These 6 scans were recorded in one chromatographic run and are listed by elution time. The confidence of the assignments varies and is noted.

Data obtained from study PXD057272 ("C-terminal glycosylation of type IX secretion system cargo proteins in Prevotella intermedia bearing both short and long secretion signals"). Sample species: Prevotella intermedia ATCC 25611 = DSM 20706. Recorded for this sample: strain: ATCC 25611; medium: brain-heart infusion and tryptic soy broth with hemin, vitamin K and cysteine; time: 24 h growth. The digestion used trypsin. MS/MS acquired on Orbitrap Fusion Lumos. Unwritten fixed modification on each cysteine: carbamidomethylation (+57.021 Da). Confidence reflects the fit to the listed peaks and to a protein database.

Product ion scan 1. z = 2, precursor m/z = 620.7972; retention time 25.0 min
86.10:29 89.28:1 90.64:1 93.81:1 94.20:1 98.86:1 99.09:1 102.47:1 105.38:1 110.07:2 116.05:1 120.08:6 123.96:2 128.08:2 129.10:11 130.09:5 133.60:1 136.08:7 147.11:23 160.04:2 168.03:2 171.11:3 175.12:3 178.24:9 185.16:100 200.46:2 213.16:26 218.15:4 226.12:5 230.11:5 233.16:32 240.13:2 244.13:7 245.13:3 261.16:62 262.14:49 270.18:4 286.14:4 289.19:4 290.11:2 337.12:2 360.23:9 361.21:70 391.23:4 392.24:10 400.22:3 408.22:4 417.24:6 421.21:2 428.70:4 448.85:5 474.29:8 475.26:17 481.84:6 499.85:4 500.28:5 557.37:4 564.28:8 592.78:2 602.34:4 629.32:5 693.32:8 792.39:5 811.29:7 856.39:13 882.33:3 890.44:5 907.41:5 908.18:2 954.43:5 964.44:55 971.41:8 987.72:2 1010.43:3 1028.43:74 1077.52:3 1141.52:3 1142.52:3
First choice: VIGDYEM[+15.9949]QAAK 0.99
Bond coverage: 10 of 10; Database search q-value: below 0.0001; Precursor neutral mass: 1239.580 Da
What each peak is: [(86.10, "imm(L/I)"), (129.10, "y1-H2O"), (130.09, "y1-NH3"), (136.08, "imm(Y)"), (147.11, "y1"), (171.11, "internal IG"), (185.16, "a2"), (213.16, "b2"), (218.15, "y2"), (270.18, "b3"), (286.14, "internal IGD"), (289.19, "y3"), (400.22, "y4-NH3"), (417.24, "y4"), (428.70, "y7++"), (500.28, "y5-CH4SO"), (564.28, "y5"), (629.32, "y6-CH4SO"), (693.32, "y6"), (792.39, "y7-CH4SO"), (856.39, "y7"), (907.41, "y8-CH4SO"), (964.44, "y9-CH4SO"), (971.41, "y8"), (1010.43, "y9-H2O"), (1028.43, "y9"), (1077.52, "y10-CH4SO"), (1141.52, "y10"), (1142.52, "y10 13C")]

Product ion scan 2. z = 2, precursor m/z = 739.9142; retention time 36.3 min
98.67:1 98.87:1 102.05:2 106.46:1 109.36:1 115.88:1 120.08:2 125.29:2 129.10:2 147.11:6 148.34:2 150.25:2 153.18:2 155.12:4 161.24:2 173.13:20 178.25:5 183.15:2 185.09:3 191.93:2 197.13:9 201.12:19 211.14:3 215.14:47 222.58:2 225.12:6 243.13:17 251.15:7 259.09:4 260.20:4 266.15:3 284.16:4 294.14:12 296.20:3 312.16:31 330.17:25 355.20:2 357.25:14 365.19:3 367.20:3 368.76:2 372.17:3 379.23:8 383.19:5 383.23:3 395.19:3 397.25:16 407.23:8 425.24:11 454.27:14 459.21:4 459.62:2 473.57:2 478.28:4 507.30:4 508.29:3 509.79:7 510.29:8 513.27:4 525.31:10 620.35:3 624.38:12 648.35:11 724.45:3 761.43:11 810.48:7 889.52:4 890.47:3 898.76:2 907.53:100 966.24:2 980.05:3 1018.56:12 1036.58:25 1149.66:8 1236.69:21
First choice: EISIEPSVVQHLK 0.99
Bond coverage: 10 of 12; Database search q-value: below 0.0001; Precursor neutral mass: 1477.814 Da
What each peak is: [(102.05, "a1"), (129.10, "y1-H2O"), (147.11, "y1"), (173.13, "internal IS-CO"), (185.09, "internal PS"), (201.12, "internal IS"), (215.14, "a2"), (225.12, "b2-H2O"), (243.13, "b2"), (251.15, "internal HL"), (260.20, "y2"), (266.15, "internal PSV-H2O"), (284.16, "internal PSV"), (312.16, "b3-H2O"), (330.17, "b3"), (365.19, "internal VQH"), (383.23, "internal PSVV"), (397.25, "y3"), (425.24, "b4-H2O"), (454.27, "y8++"), (478.28, "internal VQHL"), (507.30, "y4-H2O"), (508.29, "y4-NH3"), (509.79, "y9-H2O++"), (510.29, "y9-H2O++ 13C"), (525.31, "y4"), (624.38, "y5"), (648.35, "internal PSVVQH"), (810.48, "y7"), (889.52, "y8-H2O"), (907.53, "y8"), (1018.56, "y9-H2O"), (1036.58, "y9"), (1149.66, "y10"), (1236.69, "y11")]

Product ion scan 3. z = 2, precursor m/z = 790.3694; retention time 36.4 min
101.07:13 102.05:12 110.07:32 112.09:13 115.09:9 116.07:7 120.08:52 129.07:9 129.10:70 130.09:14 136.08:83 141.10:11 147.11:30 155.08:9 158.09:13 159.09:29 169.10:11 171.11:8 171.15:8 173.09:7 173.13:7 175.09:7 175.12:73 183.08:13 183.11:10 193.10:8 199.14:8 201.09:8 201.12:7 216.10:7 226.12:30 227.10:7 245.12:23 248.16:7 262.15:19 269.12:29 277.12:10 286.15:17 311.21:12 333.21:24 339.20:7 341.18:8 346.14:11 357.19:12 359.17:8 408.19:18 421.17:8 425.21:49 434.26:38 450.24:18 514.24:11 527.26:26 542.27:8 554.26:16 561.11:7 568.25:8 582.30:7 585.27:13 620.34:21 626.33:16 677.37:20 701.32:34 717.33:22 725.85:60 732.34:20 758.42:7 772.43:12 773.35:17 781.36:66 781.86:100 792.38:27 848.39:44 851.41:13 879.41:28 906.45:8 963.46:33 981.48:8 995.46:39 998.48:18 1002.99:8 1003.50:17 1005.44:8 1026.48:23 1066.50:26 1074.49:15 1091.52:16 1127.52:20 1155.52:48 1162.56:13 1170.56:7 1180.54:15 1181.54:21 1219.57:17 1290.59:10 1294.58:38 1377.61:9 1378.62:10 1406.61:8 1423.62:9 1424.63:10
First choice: ERNNAFFFEYSR 0.99
Bond coverage: 11 of 11; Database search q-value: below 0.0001; Precursor neutral mass: 1578.724 Da
What each peak is: [(102.05, "a1"), (112.09, "imm(R-NH3)"), (120.08, "imm(F)"), (136.08, "imm(Y)"), (158.09, "y1-NH3"), (175.12, "y1"), (245.12, "y2-NH3"), (262.15, "y2"), (269.12, "b2-NH3"), (277.12, "internal FE"), (286.15, "b2"), (408.19, "y3-NH3"), (425.21, "y3"), (514.24, "b4"), (554.26, "y4"), (568.25, "b5-NH3"), (585.27, "b5"), (701.32, "y5"), (717.33, "y11-NH3++"), (725.85, "y11++"), (732.34, "b6"), (781.36, "prec-H2O++"), (781.86, "prec-NH3++"), (848.39, "y6"), (851.41, "a7"), (879.41, "b7"), (995.46, "y7"), (998.48, "a8"), (1026.48, "b8"), (1066.50, "y8"), (1127.52, "a9"), (1155.52, "b9"), (1180.54, "y9"), (1181.54, "y9 13C"), (1294.58, "y10")]

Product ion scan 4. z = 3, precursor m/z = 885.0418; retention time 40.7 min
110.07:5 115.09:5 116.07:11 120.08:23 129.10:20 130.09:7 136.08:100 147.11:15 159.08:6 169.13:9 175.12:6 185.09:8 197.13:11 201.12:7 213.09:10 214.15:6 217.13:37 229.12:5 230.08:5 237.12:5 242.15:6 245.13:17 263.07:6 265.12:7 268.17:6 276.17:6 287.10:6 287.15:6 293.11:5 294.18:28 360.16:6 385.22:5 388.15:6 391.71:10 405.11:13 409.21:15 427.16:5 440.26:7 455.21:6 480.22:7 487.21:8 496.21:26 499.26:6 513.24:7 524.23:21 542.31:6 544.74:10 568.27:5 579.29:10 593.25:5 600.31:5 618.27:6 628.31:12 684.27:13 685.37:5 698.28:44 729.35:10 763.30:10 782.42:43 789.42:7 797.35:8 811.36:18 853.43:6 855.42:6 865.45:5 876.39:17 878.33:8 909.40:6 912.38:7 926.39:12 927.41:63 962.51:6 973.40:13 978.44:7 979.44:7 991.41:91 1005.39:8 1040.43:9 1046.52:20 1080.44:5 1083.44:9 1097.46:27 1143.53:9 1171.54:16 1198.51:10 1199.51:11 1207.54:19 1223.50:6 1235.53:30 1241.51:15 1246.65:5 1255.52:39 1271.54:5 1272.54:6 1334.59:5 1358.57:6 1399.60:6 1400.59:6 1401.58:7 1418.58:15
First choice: IDRNETMDPFYGTSNDICDDFK 0.60; else IDRNETMDPYFGTSNDICDDFK 0.40
Two adjacent residues could be the other way round.
Precursor neutral mass: 2652.104 Da
What each peak is (top candidate): [(120.08, "imm(F)"), (129.10, "y1-H2O"), (130.09, "y1-NH3"), (136.08, "imm(Y)"), (147.11, "y1"), (201.12, "a2"), (229.12, "b2"), (276.17, "y2-H2O"), (294.18, "y2"), (360.16, "internal DPF"), (385.22, "b3"), (409.21, "y3"), (499.26, "b4"), (524.23, "y4"), (600.31, "a5"), (628.31, "b5"), (684.27, "y5"), (729.35, "b6"), (797.35, "y6"), (912.38, "y7")]

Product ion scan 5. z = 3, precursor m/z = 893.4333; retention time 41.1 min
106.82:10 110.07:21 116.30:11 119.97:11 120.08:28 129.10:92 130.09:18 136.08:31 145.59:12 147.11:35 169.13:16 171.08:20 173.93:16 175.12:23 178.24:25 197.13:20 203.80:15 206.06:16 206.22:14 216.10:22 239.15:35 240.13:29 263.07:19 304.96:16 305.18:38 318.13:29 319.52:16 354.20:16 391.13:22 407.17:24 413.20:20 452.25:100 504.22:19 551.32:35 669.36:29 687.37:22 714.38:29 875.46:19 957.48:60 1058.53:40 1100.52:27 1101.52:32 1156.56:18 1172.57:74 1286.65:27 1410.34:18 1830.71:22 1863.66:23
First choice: QKSETISTQDM[+15.9949]QLNTGWYVFGTK 0.90
Bond coverage: 9 of 22; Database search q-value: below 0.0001; Precursor neutral mass: 2677.278 Da
What each peak is: [(120.08, "b2-H2O++"), (129.10, "y1-H2O"), (130.09, "y1-NH3"), (136.08, "imm(Y)"), (147.11, "y1"), (216.10, "internal NT"), (239.15, "b2-H2O"), (240.13, "b2-NH3"), (263.07, "internal DM[+15.9949]"), (305.18, "y3"), (318.13, "internal SET"), (391.13, "internal QDM[+15.9949]"), (407.17, "internal GWY"), (452.25, "y4"), (551.32, "y5"), (669.36, "b6-H2O"), (687.37, "b6"), (714.38, "y6"), (957.48, "y8"), (1058.53, "y9"), (1100.52, "b10-H2O"), (1101.52, "b10-NH3"), (1172.57, "y10")]

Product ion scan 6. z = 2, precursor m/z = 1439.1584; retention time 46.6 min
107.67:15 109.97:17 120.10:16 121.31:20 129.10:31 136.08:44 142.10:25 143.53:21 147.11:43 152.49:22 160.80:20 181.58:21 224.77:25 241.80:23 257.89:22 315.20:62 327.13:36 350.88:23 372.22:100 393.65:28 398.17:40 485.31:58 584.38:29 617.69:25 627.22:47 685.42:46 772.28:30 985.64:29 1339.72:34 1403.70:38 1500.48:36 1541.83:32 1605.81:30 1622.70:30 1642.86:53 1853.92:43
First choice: YSSSSDYYAFTTTGTNGEM[+15.9949]LTVLGPAK 0.90
Bond coverage: 10 of 26; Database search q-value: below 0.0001; Precursor neutral mass: 2876.302 Da
What each peak is: [(129.10, "y1-H2O"), (136.08, "imm(Y)"), (147.11, "y1"), (315.20, "y3"), (327.13, "internal YY"), (372.22, "y4"), (398.17, "internal YYA"), (485.31, "y5"), (584.38, "y6"), (627.22, "b6"), (685.42, "y7"), (772.28, "b7-H2O"), (1339.72, "y14-CH4SO"), (1403.70, "y14"), (1605.81, "y16"), (1642.86, "y17-CH4SO"), (1853.92, "y18")]